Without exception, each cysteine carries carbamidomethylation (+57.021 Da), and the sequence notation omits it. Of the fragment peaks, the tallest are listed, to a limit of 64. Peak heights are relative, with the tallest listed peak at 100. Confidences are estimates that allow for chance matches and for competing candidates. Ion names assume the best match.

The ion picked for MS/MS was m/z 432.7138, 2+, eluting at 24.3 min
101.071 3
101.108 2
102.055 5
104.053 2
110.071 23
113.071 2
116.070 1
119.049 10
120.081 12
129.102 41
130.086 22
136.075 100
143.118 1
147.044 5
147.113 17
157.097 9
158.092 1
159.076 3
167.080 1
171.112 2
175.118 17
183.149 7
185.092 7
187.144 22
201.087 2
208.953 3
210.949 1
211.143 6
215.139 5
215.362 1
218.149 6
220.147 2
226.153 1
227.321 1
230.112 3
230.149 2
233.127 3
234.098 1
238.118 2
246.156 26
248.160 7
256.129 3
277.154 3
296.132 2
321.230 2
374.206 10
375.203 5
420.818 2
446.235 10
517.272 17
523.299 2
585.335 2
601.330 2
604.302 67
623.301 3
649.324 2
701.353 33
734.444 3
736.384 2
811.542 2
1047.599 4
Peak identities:
175.118,y1
246.156,y2
446.235,y4
517.272,y5
604.302,y6
701.353,y7
158.092,y1-NH3
233.127,a2
157.097,int. PS-CO
159.076,int. SA
167.080,int. PS-H2O
185.092,int. PS
201.087,int. AE
230.112,int. SAA
238.118,int. PSA-H2O
256.129,int. PSA
102.055,Imm-E
136.075,Imm-Y
Likeliest peptide: YPSAAEAR (confidence 99%)
Modifications: none
Calculated monoisotopic mass: 863.4137 Da
Share of listed intensity explained: 55%
Bonds covered: 6 of 7
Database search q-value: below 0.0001
Protein: Maltose/maltodextrin transport system permease protein (HMPREF9195_02127, A0AA87NQ75)
Residues: 137-144

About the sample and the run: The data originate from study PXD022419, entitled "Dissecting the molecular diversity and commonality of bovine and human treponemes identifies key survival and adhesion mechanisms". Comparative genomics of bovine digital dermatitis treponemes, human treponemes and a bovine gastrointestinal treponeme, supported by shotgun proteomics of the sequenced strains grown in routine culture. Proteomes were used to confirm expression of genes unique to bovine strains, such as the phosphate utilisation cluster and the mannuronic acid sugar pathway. The sample: material: cell pellet. The sample was digested using trypsin. The instrument was Q Exactive.